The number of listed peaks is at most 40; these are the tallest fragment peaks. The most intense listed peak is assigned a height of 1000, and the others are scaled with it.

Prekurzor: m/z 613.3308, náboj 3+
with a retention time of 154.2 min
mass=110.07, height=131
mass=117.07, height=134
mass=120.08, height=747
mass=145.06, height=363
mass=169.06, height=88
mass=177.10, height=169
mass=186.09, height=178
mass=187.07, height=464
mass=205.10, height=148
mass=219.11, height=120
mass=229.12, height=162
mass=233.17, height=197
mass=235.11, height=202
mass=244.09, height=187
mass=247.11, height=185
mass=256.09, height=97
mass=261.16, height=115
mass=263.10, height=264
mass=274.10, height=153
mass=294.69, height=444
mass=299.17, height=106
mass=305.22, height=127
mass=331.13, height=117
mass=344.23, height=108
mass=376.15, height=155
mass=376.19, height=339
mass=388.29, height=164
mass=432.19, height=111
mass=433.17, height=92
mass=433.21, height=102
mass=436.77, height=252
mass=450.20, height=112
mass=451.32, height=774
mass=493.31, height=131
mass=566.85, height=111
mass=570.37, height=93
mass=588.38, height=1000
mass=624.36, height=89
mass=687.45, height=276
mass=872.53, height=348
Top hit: SGEGFIDFIGQVHK[TMTpro]
Estimated confidence: 99%
PTMs: a TMTpro tag on K14
Chemical formula: C78[13C]7H129N19[15N]2O24
Monoisotopic mass: 1836.9695 Da
Mass error: +0.6 ppm
Bonds covered: 10 of 13
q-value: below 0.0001
Observed mass: 1836.971 Da
Marked peaks:
- H immonium, 110.07
- a2, 117.07
- F immonium, 120.08
- b2, 145.06
- internal GE-18, 169.06
- internal GF-28, 177.10
- internal GQ, 186.09
- internal GE, 187.07
- internal GF, 205.10
- internal ID, 229.12
- internal FI-28, 233.17
- internal DF-28, 235.11
- internal GEG, 244.09
- b3-18, 256.09
- internal FI, 261.16
- internal DF, 263.10
- b3, 274.10
- y2(2+), 294.69
- internal IGQ, 299.17
- tag ion, 305.22
- b4, 331.13
- y3(2+), 344.23
- internal FID, 376.19
- internal GFID, 433.21
- y5(2+), 436.77
- y1, 451.32
- y6(2+), 493.31
- y7(2+), 566.85
- y2-18, 570.37
- y2, 588.38
- y8(2+), 624.36
- y3, 687.45
- y5, 872.53

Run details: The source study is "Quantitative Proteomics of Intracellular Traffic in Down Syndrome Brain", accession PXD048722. In terms of species, the sample is from Mus musculus. The study asks whether chronic fluoxetine treatment in young adulthood changes the synaptic proteome of the cerebral cortex in the Ts65Dn Down syndrome mouse model compared with euploid littermates. Male trisomic and euploid mice received fluoxetine or water from 28 to 88 days of age (4 per group), and synaptic fractions were compared by multiplexed quantitative proteomics. Sample details: strain: Ts65Dn x B6C3F1 offspring; material: cerebral cortex synaptic fraction; extract: Triton-insoluble synaptic fraction. Digestion was done with trypsin. The instrument used was Orbitrap Fusion.